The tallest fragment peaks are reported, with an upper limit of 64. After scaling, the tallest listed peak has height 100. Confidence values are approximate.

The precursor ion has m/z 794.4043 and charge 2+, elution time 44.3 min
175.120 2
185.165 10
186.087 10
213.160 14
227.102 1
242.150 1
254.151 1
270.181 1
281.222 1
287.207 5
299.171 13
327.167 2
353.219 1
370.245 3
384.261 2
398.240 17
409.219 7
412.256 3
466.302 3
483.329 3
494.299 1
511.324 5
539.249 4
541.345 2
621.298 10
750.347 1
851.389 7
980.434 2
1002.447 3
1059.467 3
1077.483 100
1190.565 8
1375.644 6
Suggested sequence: VIGQIPETEPDYAR
How sure: 0.99
Formula: C70H110N18O24
Explained intensity: 92%
Cleavages seen: 10 of 13
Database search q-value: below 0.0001
Organism: Sordaria macrospora
Observed mass: 1586.794 Da
Peak assignments: 175.120 [y1], 185.165 [a2], 186.087 [internal-GQ], 213.160 [b2], 227.102 [internal-PE], 242.150 [internal-QI], 270.181 [b3], 299.171 [internal-IGQ], 370.245 [a4], 398.240 [b4], 409.219 [y3], 412.256 [internal-IGQI], 483.329 [a5], 494.299 [b5-NH3], 511.324 [b5], 539.249 [y9^2+], 621.298 [y5], 750.347 [y6], 851.389 [y7], 980.434 [y8], 1059.467 [y9-H2O], 1077.483 [y9], 1190.565 [y10], 1375.644 [y12]

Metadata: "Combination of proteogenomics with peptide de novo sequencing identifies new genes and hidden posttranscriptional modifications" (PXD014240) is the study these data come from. Sample organism: Sordaria macrospora. Sample details: strain: R19027 (wild type); genotype: wild type; genome: PRJNA391581; material: mycelium; time: 7 days; medium: BMM liquid medium; method: trypsin digestion, pH 8. Protease for the digest: trypsin.